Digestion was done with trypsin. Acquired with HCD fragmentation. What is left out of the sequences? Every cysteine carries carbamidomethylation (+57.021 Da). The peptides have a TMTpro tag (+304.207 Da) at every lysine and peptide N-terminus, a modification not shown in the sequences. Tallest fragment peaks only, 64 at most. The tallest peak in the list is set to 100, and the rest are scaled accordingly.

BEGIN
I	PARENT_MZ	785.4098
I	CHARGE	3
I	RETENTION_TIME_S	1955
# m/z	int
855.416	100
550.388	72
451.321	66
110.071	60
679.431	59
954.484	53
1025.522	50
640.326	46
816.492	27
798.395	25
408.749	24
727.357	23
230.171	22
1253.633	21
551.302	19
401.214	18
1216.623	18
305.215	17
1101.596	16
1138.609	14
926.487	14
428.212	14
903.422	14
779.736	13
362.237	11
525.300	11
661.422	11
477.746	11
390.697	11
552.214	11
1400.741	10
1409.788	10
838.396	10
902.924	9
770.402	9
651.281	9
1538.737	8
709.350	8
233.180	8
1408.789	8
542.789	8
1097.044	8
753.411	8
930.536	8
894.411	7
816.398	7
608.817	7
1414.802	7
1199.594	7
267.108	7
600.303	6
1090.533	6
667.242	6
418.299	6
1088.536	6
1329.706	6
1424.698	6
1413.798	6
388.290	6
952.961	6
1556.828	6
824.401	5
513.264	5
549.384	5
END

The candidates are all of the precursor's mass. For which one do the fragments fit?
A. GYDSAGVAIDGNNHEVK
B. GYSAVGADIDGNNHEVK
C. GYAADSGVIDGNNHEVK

GYDSAGVAIDGNNHEVK, candidate A. The b and y ion matches total 27 for A, 20 for B and 20 for C.

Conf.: 99%
Explained peaks:
451.321,y(1) +K
550.388,y(2) +V
679.431,y(3) +E
816.492,y(4) +H
408.749,y(4)^2+
930.536,y(5) +N
1101.596,y(7) +GN
551.302,y(7)^2+
1216.623,y(8) +D
608.817,y(8)^2+
1329.706,y(9) +I
1400.741,y(10) +A
1556.828,y(12) +GV
362.237,b(1) +G
525.300,b(2) +Y
640.326,b(3) +D
727.357,b(4) +S
798.395,b(5) +A
855.416,b(6) +G
954.484,b(7) +V
1025.522,b(8) +A
1138.609,b(9) +I
1253.633,b(10) +D
1424.698,b(12) +GN
1538.737,b(13) +N
838.396,b(14)^2+ +H
902.924,b(15)^2+ +E
661.422,y(3)-H2O
542.789,y(7)-NH3^2+
1199.594,y(8)-NH3
600.303,y(8)-NH3^2+
770.402,y(12)-NH3^2+
709.350,b(4)-H2O
894.411,b(15)-NH3^2+
926.487,a(7)
779.736,precursor-NH3^3+
267.108,int HE
110.071,imm(H)
305.215,tag ion
903.422,b(15)^2+ isotope